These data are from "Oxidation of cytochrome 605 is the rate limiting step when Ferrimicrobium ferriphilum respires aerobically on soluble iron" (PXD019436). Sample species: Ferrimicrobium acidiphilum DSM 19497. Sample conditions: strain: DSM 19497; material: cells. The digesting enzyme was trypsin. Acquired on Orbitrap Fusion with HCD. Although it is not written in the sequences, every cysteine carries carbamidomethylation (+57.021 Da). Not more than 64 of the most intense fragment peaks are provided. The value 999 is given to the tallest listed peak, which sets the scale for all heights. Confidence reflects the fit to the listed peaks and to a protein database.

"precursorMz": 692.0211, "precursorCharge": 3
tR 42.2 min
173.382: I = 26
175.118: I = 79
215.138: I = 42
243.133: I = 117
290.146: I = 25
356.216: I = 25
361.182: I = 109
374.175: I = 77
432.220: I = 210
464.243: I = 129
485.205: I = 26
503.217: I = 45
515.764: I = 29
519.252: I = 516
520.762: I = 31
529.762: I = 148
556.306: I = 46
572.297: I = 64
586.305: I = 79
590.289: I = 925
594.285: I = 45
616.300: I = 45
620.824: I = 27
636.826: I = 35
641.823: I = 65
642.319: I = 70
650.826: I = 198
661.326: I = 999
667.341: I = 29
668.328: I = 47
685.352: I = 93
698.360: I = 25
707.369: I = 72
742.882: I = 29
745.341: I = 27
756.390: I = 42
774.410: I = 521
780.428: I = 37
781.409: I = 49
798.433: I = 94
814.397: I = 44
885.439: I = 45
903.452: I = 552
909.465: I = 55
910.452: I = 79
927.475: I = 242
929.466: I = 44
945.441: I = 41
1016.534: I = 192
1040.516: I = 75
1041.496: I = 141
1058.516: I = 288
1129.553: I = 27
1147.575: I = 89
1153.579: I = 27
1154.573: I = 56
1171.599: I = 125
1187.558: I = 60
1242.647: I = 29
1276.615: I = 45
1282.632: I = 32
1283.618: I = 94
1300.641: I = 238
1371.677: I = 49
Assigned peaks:
175.118  y1
290.146  y2
361.182  y3
432.220  y4
519.252  y5
590.289  y6
661.326  y7
774.410  y8
903.452  y9
1016.534  y10
1147.575  y11
1276.615  y12
556.306  b5
685.352  b6
798.433  b7
927.475  b8
464.243  b8^2
1058.516  b9
529.762  b9^2
1171.599  b10
586.305  b10^2
1300.641  b11
650.826  b11^2
707.369  b12^2
742.882  b13^2
885.439  y9-H2O
667.341  b6-H2O
668.328  b6-NH3
780.428  b7-H2O
781.409  b7-NH3
910.452  b8-NH3
1040.516  b9-H2O
1041.496  b9-NH3
520.762  b9-H2O^2
1154.573  b10-NH3
1282.632  b11-H2O
1283.618  b11-NH3
641.823  b11-H2O^2
698.360  b12-H2O^2
215.138  int LE-CO
243.133  int LE
356.216  int LEI
374.175  int IEM
503.217  int EIEM
642.319  b11-H2O^2 13C
Matches:
- QKDALEIEMLELAASAADR - 99%
Modified residues: none | Calculated mass: 2073.0412 Da | Mass error: +0.1 ppm | Bonds covered: 14 of 18 | Source protein: Putative peptidase (FEAC_01050, A0A0D8FXW7) | Residues whose order the peaks leave open: Q1-L5